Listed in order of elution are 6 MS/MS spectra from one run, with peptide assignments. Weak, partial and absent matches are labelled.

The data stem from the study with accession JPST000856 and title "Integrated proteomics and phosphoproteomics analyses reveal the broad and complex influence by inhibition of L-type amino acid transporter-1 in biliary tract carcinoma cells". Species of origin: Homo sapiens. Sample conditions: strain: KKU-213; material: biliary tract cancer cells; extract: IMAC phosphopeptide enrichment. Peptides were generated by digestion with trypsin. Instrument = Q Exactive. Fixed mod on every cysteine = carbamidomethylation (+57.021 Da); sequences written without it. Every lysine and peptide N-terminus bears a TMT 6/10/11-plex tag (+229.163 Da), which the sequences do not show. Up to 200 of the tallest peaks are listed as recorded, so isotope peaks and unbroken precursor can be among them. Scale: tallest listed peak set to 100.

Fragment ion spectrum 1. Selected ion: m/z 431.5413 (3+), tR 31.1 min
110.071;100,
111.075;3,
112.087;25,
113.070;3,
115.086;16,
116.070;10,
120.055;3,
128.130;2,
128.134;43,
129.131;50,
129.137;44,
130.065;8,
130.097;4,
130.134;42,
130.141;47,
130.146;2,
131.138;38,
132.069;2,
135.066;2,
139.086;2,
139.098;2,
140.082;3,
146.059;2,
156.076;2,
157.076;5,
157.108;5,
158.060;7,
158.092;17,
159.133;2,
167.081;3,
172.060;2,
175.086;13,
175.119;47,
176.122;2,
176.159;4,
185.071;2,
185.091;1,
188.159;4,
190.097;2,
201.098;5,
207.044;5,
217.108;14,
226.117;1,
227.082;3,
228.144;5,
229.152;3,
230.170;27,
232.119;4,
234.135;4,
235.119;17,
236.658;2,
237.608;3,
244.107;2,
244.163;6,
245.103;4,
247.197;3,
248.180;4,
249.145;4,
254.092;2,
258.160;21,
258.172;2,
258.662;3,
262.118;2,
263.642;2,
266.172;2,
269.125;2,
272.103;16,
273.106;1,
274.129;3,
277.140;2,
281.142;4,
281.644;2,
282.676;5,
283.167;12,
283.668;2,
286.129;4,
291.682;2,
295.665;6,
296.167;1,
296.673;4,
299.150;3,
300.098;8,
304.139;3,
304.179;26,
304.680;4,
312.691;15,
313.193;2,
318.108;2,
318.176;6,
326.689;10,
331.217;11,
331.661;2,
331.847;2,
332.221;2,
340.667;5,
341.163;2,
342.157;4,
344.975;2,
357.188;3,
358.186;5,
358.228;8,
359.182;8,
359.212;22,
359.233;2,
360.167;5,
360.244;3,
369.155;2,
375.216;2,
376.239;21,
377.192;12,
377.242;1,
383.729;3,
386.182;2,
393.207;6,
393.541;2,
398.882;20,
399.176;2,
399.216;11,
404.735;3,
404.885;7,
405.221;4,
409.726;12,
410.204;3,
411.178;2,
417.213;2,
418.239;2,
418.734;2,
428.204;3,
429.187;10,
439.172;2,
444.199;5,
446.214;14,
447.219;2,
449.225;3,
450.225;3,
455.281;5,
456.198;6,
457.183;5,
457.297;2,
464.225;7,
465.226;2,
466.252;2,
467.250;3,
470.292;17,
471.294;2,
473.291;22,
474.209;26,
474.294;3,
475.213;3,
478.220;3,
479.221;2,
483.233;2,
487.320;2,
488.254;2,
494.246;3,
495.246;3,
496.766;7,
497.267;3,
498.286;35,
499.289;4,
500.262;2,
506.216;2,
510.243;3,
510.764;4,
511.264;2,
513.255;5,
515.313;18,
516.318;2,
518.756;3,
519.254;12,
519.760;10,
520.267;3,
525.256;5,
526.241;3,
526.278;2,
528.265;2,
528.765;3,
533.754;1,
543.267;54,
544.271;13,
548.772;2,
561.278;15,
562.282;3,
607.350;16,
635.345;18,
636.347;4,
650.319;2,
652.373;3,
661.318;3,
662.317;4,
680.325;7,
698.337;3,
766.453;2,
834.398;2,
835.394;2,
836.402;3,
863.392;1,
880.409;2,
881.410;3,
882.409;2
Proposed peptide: no peptide assigned
Measured neutral mass: 1291.602 Da

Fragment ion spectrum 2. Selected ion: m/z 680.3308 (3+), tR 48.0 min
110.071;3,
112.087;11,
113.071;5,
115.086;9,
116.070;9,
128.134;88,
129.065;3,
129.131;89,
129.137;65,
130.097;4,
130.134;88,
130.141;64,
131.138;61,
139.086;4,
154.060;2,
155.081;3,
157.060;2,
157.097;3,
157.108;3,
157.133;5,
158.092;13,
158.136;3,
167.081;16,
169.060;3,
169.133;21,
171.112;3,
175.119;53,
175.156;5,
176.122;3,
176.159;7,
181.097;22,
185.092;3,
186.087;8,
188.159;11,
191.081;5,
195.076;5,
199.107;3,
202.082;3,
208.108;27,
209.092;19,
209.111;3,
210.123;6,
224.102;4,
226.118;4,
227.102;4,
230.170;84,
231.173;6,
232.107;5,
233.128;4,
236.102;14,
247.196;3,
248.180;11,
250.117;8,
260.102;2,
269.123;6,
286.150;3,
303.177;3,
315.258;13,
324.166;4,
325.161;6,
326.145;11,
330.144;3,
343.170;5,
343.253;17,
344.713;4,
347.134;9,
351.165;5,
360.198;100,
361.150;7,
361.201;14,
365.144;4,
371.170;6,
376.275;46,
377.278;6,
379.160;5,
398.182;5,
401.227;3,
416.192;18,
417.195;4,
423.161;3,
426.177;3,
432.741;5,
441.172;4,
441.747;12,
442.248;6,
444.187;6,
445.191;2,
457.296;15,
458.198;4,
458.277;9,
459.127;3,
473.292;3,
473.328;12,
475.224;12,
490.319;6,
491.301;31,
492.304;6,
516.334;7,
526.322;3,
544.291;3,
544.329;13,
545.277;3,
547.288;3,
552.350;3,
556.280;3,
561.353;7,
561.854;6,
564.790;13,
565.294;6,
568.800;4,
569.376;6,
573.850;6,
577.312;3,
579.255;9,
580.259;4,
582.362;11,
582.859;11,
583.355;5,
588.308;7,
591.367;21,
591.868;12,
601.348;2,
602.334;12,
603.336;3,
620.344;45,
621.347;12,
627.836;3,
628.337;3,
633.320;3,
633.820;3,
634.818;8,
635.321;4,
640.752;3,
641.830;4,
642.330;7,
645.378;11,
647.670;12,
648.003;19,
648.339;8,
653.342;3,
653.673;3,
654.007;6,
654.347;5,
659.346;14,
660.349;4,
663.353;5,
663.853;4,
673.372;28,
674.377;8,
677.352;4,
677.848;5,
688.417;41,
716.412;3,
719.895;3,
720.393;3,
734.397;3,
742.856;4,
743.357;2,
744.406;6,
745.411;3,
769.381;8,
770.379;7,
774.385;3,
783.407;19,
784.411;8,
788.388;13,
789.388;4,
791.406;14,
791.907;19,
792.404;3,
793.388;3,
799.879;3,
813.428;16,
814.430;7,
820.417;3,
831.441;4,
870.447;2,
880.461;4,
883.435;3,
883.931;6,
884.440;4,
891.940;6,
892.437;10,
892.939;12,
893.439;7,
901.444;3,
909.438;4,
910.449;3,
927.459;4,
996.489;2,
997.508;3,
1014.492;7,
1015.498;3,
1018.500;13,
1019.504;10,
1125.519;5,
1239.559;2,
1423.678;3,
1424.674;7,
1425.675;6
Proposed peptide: LNSEASPS[Phospho]REAIN[Deamidated]GQR [0.90]
Measured neutral mass: 2037.971 Da
Peaks accounted for: 360.198 -> y3; 129.131 -> reporter ion; 130.134 -> reporter ion; 128.134 -> reporter ion; 230.170 -> tag ion; 129.137 -> reporter ion; 130.141 -> reporter ion; 131.138 -> reporter ion; 175.119 -> y1; 673.372 -> b4; 648.003 -> p-H3PO4^3+ isotope; 791.907 -> b13-H3PO4^2+ isotope; 343.253 -> b1; 813.428 -> b6-H2O; 457.296 -> b2; 659.346 -> y6; 361.201 -> y3 isotope; 791.406 -> b13-H3PO4^2+; 158.092 -> y1-NH3; 788.388 -> y7; 315.258 -> a1; 544.329 -> b3; 475.224 -> y4; 647.670 -> p-H3PO4^3+; 645.378 -> a4; 112.087 -> imm. R-NH3; 634.818 -> y12-H3PO4^2+; 648.339 -> p-H3PO4^3+ 2nd isotope; 674.377 -> b4 isotope; 516.334 -> a3; 814.430 -> b6-H2O isotope; 588.308 -> y5; 231.173 -> tag ion isotope; 744.406 -> b5; 343.170 -> y3-NH3; 677.848 -> b11-H3PO4^2+ isotope; 458.198 -> y4-NH3; 641.830 -> b10-H3PO4^2+; 635.321 -> y12-H3PO4^2+ isotope; 677.352 -> b11-H3PO4^2+; 927.459 -> y8-NH3; 660.349 -> y6 isotope; 831.441 -> b6; 789.388 -> y7 isotope; 742.856 -> y14-H3PO4^2+; 526.322 -> b3-H2O; 286.150 -> y2-NH3; 745.411 -> b5 isotope; 799.879 -> y15-H3PO4^2+; 176.122 -> y1 isotope; 716.412 -> a5; 997.508 -> b8-H3PO4; 157.108 -> y1-H2O; 303.177 -> y2; 577.312 -> b9-H3PO4^2+; 792.404 -> b13-H3PO4^2+ 2nd isotope; 743.357 -> y14-H3PO4^2+ isotope

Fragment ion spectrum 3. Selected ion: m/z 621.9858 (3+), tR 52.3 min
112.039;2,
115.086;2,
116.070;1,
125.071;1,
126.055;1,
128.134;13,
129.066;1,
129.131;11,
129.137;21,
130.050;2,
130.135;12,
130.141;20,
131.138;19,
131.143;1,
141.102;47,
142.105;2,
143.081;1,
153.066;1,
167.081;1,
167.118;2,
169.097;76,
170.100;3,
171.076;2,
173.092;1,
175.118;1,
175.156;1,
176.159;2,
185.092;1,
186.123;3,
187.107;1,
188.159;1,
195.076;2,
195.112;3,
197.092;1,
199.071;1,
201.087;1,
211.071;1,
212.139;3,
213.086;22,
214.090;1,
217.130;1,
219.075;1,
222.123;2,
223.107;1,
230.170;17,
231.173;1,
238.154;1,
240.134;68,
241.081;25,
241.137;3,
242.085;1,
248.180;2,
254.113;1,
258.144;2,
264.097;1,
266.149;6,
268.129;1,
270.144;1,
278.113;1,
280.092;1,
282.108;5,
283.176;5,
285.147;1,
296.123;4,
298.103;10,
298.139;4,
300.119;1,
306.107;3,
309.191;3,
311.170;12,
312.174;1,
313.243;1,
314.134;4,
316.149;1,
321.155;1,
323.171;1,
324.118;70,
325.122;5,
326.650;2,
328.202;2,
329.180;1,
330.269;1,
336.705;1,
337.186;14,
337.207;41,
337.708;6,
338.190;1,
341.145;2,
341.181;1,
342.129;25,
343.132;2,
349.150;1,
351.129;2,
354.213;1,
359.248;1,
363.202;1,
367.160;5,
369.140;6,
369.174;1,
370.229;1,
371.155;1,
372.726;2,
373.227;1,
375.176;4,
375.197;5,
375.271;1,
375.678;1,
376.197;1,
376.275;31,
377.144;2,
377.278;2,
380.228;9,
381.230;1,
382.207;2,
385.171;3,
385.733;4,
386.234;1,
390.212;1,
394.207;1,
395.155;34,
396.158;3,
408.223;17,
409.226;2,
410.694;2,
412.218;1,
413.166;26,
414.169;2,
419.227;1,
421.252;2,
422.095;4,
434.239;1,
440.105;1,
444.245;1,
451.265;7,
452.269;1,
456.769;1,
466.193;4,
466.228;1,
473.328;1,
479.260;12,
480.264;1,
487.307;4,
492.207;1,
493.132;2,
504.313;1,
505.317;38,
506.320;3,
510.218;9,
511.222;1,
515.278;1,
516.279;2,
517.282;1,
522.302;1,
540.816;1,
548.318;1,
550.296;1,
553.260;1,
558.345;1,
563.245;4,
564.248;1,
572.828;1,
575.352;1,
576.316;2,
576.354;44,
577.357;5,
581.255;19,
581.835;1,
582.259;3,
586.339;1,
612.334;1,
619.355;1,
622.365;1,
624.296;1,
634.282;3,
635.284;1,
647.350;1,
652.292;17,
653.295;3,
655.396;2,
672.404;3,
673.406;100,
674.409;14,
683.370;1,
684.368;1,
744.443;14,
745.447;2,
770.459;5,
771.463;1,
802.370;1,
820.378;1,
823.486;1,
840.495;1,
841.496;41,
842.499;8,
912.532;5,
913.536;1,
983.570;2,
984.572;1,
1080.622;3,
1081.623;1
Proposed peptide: unassigned
Measured neutral mass: 1862.936 Da

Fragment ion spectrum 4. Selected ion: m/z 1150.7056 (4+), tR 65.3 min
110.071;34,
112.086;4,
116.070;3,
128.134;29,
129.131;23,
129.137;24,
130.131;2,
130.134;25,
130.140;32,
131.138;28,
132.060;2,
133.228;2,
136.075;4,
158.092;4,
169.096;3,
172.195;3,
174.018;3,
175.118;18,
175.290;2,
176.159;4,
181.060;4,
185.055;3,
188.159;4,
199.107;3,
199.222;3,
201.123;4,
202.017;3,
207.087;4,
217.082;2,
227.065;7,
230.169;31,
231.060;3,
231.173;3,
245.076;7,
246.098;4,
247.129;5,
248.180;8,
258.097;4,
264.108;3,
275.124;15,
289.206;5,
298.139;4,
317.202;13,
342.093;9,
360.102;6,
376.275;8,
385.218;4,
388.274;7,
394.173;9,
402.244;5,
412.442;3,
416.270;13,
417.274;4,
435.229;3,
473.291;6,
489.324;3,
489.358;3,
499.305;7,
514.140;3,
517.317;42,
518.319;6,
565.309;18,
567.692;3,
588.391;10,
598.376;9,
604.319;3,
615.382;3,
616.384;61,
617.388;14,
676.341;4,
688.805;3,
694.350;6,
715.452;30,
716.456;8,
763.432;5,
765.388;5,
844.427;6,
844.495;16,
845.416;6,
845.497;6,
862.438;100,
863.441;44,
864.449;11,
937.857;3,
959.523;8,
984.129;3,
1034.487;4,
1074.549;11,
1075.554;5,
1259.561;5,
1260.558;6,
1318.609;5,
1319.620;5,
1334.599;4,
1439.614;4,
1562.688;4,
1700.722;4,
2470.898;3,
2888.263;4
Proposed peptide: SVTVVEDDEDEDGDDLLHHHHGSHCS[Phospho]S[Phospho]S[Phospho]GDPAEYNLR [0.25] / SVTVVEDDEDEDGDDLLHHHHGS[Phospho]HCS[Phospho]SS[Phospho]GDPAEYNLR [0.20] / SVTVVEDDEDEDGDDLLHHHHGS[Phospho]HCS[Phospho]S[Phospho]SGDPAEYNLR [0.20] / SVTVVEDDEDEDGDDLLHHHHGS[Phospho]HCSS[Phospho]S[Phospho]GDPAEYNLR [0.15]
The peaks do not settle the modification site.
Measured neutral mass: 4598.793 Da
Peaks accounted for (top candidate): 862.438 -> y7; 616.384 -> b4; 863.441 -> y7 isotope; 517.317 -> b3; 110.071 -> imm. H; 130.140 -> reporter ion; 230.169 -> tag ion; 715.452 -> b5; 128.134 -> reporter ion; 131.138 -> reporter ion; 130.134 -> reporter ion; 129.137 -> reporter ion; 129.131 -> reporter ion; 175.118 -> y1; 565.309 -> y4; 844.495 -> b6; 275.124 -> internal HH; 617.388 -> b4 isotope; 416.270 -> b2; 317.202 -> b1; 1074.549 -> b8; 864.449 -> y7 2nd isotope; 588.391 -> a4; 598.376 -> b4-H2O; 342.093 -> internal EDD-H2O; 959.523 -> b7; 716.456 -> b5 isotope; 245.076 -> internal ED; 227.065 -> internal ED-H2O; 499.305 -> b3-H2O; 388.274 -> a2; 360.102 -> internal EDD; 844.427 -> y7-H2O; 845.416 -> y7-NH3; 845.497 -> b6 isotope; 518.319 -> b3 isotope; 694.350 -> y5; 402.244 -> y3; 765.388 -> y6; 289.206 -> a1; 1318.609 -> b10; 1075.554 -> b8 isotope; 1319.620 -> b10 isotope; 247.129 -> internal HH-CO; 112.086 -> imm. R-NH3; 136.075 -> imm. Y; 385.218 -> y3-NH3; 158.092 -> y1-NH3; 1562.688 -> b12; 298.139 -> internal PAE; 1034.487 -> y9; 201.123 -> internal VT; 417.274 -> b2 isotope; 676.341 -> y5-H2O; 489.324 -> a3; 231.173 -> tag ion isotope; 231.060 -> internal DD; 169.096 -> internal PA; 217.082 -> internal ED-CO; 130.131 -> reporter ion

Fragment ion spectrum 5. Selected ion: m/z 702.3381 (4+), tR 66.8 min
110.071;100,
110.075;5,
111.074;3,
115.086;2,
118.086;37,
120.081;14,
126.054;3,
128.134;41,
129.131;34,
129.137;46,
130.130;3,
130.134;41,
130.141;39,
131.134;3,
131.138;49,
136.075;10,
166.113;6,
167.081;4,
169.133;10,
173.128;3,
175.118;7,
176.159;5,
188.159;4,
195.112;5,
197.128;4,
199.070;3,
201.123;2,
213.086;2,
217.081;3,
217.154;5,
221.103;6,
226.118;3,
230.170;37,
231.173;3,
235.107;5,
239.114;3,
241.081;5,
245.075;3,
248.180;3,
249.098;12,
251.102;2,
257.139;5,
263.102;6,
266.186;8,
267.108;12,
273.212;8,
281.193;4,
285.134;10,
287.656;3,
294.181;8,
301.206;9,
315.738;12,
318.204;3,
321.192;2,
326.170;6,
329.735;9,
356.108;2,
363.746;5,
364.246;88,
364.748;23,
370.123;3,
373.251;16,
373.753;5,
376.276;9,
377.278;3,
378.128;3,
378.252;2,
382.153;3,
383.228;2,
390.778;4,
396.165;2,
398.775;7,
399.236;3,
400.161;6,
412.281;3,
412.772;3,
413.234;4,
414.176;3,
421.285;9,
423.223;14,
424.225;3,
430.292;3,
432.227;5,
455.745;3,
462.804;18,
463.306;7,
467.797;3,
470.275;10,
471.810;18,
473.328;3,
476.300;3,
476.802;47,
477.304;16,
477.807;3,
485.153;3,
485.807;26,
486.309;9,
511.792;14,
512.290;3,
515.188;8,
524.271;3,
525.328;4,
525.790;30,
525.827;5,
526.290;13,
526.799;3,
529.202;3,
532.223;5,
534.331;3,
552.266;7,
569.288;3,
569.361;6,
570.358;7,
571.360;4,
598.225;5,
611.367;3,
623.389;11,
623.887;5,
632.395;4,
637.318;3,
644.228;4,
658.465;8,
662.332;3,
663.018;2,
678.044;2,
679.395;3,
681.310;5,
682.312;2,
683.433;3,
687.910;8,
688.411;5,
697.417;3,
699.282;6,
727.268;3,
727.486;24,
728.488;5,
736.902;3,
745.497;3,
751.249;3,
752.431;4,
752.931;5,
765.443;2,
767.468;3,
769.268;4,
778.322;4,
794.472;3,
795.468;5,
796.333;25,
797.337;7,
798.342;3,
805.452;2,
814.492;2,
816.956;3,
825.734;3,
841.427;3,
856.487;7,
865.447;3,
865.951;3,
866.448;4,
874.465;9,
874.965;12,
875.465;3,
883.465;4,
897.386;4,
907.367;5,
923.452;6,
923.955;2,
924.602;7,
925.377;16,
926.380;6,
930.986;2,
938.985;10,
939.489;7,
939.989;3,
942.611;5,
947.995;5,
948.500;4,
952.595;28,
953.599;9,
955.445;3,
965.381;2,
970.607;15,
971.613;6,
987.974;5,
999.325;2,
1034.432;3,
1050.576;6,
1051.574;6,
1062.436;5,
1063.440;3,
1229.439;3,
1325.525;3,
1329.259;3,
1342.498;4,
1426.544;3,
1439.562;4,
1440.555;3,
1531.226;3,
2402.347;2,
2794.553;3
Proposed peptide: AKS[Phospho]PQPPVEEEDEHFDDTVV [0.85]
Measured neutral mass: 2805.323 Da
Peaks accounted for: 110.071 -> imm. H; 364.246 -> b3-H3PO4^2+; 131.138 -> reporter ion; 476.802 -> b5-H3PO4^2+; 129.137 -> reporter ion; 130.134 -> reporter ion; 128.134 -> reporter ion; 130.141 -> reporter ion; 230.170 -> tag ion; 118.086 -> y1; 129.131 -> reporter ion; 525.790 -> b5^2+; 952.595 -> b5-H3PO4; 727.486 -> b3-H3PO4; 364.748 -> b3-H3PO4^2+ isotope; 477.304 -> b5-H3PO4^2+ isotope; 423.223 -> internal PPVE; 120.081 -> imm. F; 526.290 -> b5^2+ isotope; 267.108 -> internal EH; 249.098 -> internal EH-H2O; 874.965 -> b12-H3PO4^2+ isotope; 623.389 -> b8-H3PO4^2+; 169.133 -> internal PV-CO; 938.985 -> b13-H3PO4^2+; 285.134 -> internal HF; 953.599 -> b5-H3PO4 isotope; 874.465 -> b12-H3PO4^2+; 301.206 -> b1; 329.735 -> b2^2+; 294.181 -> internal PPV; 658.465 -> b2; 687.910 -> b9-H3PO4^2+; 273.212 -> a1; 515.188 -> internal HFDD; 552.266 -> internal PPVEE; 939.489 -> b13-H3PO4^2+ isotope; 1050.576 -> b5; 263.102 -> internal FD; 1051.574 -> b5 isotope; 326.170 -> internal PVE; 699.282 -> internal PVEEED; 923.452 -> b12^2+; 400.161 -> internal HFD; 217.154 -> y2; 752.931 -> b10-H3PO4^2+ isotope; 623.887 -> b8-H3PO4^2+ isotope; 728.488 -> b3-H3PO4 isotope; 688.411 -> b9-H3PO4^2+ isotope; 987.974 -> b13^2+; 257.139 -> internal HF-CO; 681.310 -> internal PPVEEE; 525.827 -> b6-H3PO4^2+ isotope; 235.107 -> internal FD-CO; 195.112 -> internal PP; 197.128 -> internal PV; 525.328 -> b6-H3PO4^2+; 752.431 -> b10-H3PO4^2+; 413.234 -> b3^2+; 736.902 -> b9^2+; 477.807 -> b5-H3PO4^2+ 2nd isotope; 939.989 -> b13-H3PO4^2+ 2nd isotope; 412.772 -> b4-H3PO4^2+; 131.134 -> reporter ion; 226.118 -> internal PQ; 173.128 -> internal TV-CO; 245.075 -> internal ED; 199.070 -> internal DT-H2O; 111.074 -> imm. H isotope; 816.956 -> b11-H3PO4^2+; 529.202 -> internal DEHF; 318.204 -> y3; 378.128 -> internal FDD; 875.465 -> b12-H3PO4^2+ 2nd isotope; 414.176 -> internal EHF; 130.130 -> reporter ion; 231.173 -> tag ion isotope; 424.225 -> internal PPVE isotope; 239.114 -> internal EH-CO; 217.081 -> internal DT; 396.165 -> internal EHF-H2O; 923.955 -> b12^2+ isotope; 682.312 -> internal PPVEEE isotope; 201.123 -> internal TV

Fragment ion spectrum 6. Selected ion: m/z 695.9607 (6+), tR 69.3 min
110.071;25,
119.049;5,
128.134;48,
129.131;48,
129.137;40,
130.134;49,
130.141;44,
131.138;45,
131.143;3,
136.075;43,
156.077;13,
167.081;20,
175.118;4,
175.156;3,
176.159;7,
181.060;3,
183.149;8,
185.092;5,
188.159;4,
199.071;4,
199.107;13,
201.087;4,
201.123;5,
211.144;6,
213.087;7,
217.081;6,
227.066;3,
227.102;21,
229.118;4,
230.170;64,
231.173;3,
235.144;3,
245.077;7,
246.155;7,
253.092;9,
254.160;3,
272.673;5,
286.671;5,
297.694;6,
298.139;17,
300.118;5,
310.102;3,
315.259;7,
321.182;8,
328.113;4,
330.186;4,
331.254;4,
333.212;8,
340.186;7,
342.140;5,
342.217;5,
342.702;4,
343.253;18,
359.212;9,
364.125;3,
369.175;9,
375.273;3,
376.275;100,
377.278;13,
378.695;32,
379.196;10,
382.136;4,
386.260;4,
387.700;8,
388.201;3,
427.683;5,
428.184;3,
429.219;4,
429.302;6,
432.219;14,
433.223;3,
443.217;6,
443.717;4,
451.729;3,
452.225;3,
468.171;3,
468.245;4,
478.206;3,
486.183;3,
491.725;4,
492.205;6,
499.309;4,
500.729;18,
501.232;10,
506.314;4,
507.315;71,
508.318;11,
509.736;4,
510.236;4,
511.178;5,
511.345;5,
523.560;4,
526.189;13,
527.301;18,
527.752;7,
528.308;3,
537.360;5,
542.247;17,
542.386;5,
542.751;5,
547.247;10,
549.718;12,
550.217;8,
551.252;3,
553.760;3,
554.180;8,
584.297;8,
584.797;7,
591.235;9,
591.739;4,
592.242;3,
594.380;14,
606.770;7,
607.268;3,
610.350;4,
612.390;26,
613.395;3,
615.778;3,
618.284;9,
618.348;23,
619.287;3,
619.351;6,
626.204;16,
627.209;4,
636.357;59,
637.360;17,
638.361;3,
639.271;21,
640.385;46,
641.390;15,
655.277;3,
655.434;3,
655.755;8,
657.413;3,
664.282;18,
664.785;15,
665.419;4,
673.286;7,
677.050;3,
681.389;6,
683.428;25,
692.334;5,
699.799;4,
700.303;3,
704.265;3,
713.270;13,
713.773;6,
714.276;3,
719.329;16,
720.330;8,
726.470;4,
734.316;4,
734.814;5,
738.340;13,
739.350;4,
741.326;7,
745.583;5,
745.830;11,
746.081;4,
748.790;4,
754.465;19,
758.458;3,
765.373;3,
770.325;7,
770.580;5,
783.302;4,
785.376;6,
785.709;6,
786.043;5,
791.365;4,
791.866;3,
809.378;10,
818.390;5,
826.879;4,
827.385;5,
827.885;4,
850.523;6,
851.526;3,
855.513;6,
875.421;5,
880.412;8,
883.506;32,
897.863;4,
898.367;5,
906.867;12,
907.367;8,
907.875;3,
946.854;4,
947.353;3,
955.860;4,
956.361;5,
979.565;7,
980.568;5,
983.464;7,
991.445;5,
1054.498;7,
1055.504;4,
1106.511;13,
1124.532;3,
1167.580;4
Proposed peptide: GRES[Phospho]DEDT[Phospho]EDASETDLAKHDEEDY[Phospho]VEMK [0.30] / GRES[Phospho]DEDT[Phospho]EDAS[Phospho]ETDLAKHDEEDYVEMK [0.30] / GRES[Phospho]DEDT[Phospho]EDASET[Phospho]DLAKHDEEDYVEMK [0.25]
The peaks do not settle the modification site.
Measured neutral mass: 4169.721 Da
Peaks accounted for (top candidate): 376.275 -> y1; 507.315 -> y2; 230.170 -> tag ion; 636.357 -> y3; 130.134 -> reporter ion; 128.134 -> reporter ion; 129.131 -> reporter ion; 131.138 -> reporter ion; 130.141 -> reporter ion; 136.075 -> imm. Y; 129.137 -> reporter ion; 378.695 -> b5-H3PO4^2+; 110.071 -> imm. H; 618.348 -> y3-H2O; 500.729 -> b7-H3PO4^2+; 637.360 -> y3 isotope; 377.278 -> y1 isotope; 713.270 -> b10-H3PO4^2+; 549.718 -> b7^2+; 508.318 -> y2 isotope; 501.232 -> b7-H3PO4^2+ isotope; 379.196 -> b5-H3PO4^2+ isotope; 547.247 -> y6^2+; 359.212 -> y4-H2O^2+; 591.235 -> b8-H3PO4^2+; 321.182 -> b4-H3PO4^2+; 550.217 -> b7^2+ isotope; 655.755 -> b9-H3PO4^2+; 713.773 -> b10-H3PO4^2+ isotope; 681.389 -> internal AKHD; 492.205 -> b6^2+; 443.217 -> b6-H3PO4^2+; 619.351 -> y3-H2O isotope; 427.683 -> b5^2+; 542.386 -> internal LAK; 286.671 -> b3^2+; 511.178 -> internal HDEE; 382.136 -> internal HDE; 443.717 -> b6-H3PO4^2+ isotope; 591.739 -> b8-H3PO4^2+ isotope; 748.790 -> b11-H3PO4^2+; 610.350 -> internal KHD; 231.173 -> tag ion isotope; 638.361 -> y3 2nd isotope; 657.413 -> internal DLAK; 592.242 -> b8-H3PO4^2+ 2nd isotope; 428.184 -> b5^2+ isotope; 254.160 -> y2^2+; 364.125 -> internal HDE-H2O; 131.143 -> reporter ion; 714.276 -> b10-H3PO4^2+ 2nd isotope